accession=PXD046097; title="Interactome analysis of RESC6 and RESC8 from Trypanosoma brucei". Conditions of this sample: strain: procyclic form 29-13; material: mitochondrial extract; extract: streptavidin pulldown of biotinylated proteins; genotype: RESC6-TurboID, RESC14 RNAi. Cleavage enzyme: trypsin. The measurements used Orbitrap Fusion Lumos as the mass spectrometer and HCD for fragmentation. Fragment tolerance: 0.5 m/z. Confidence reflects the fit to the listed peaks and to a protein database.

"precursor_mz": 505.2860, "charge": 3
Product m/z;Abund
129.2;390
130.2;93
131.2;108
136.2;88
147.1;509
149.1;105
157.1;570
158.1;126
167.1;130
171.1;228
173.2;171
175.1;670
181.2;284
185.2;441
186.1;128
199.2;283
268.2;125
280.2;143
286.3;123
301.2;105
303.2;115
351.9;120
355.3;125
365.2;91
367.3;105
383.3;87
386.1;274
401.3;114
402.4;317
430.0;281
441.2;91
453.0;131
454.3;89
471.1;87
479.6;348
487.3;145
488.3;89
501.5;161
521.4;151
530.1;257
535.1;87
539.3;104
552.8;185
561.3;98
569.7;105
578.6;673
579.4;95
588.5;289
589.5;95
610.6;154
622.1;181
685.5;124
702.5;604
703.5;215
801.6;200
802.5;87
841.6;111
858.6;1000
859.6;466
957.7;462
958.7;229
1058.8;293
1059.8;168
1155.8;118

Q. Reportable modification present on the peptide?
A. No, nothing to report.

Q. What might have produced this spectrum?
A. SSPSPTVGVNSVVKR
How sure: confident, 99%

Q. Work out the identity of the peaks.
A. 858.6 is y8+; 578.6 is y11++; 175.1 is b2+ or y1+; 702.5 is y6+; 157.1 is b2-H2O+ or y1-H2O+; 147.1 is a2+; 859.6 is y8+ isotope; 957.7 is y9+; 479.6 is y9++; 402.4 is y3+; 1058.8 is y10+; 588.5 is y5+; 430.0 is y8++; 530.1 is y10++; 958.7 is y9+ isotope; 703.5 is y6+ isotope; 801.6 is y7+; 622.1 is y12++; 1059.8 is y10+ isotope; 501.5 is y4+; 268.2 is y7+++; 685.5 is y6-NH3+; 286.3 is y2-NH3+; 351.9 is y6++; 1155.8 is y11+; 303.2 is y2+; 401.3 is y7++; 841.6 is y8-NH3+; 539.3 is b6-H2O+; 589.5 is y5+ isotope; 802.5 is y7+ isotope

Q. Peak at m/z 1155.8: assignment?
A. The m/z 1155.8 peak is y11+, meaning the last 11 residues (PTVGVNSVVKR), charge 1+.

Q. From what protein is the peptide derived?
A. Uncharacterized protein (Tb10.26.0630, Q389K6), residues 197 to 211.

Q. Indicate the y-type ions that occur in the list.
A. y2, y3, y4, y5, y6, y7, y8, y9, y10, y11 and y12.

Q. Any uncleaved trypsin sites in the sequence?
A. Uncut after K14; total 1.